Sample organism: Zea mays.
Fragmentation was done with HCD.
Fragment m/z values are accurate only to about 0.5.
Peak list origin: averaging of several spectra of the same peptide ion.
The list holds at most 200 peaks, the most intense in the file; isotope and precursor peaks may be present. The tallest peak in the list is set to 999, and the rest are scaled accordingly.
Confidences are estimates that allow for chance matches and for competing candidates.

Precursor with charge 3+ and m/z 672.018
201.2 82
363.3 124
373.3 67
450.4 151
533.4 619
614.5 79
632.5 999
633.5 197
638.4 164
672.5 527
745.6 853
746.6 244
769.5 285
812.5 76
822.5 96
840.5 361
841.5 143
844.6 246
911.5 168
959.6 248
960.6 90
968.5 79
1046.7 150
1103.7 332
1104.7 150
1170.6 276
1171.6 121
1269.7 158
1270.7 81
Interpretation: GHGVVTSMAAGSDVIVLGTSR [very high]
Modifications: none | Molecular formula: C84H144N26O29S | Explained intensity: 90% | Cleavages seen: 12 of 20 | Stretches of unproven order: G1-V5, T6-S7, L17-G18, T19-R21
Fragment ions: [(363.3, "y3"), (533.4, "y5"), (632.5, "y6"), (745.6, "y7"), (373.3, "y7^2"), (844.6, "y8"), (959.6, "y9"), (1046.7, "y10"), (1103.7, "y11"), (450.4, "b5"), (638.4, "b7"), (769.5, "b8"), (840.5, "b9"), (911.5, "b10"), (968.5, "b11"), (1170.6, "b13"), (1269.7, "b14"), (822.5, "b9-H2O"), (812.5, "a9"), (633.5, "y6 M+1"), (746.6, "y7 M+1"), (841.5, "b9 M+1"), (960.6, "y9 M+1"), (1104.7, "y11 M+1"), (1171.6, "b13 M+1"), (1270.7, "b14 M+1")]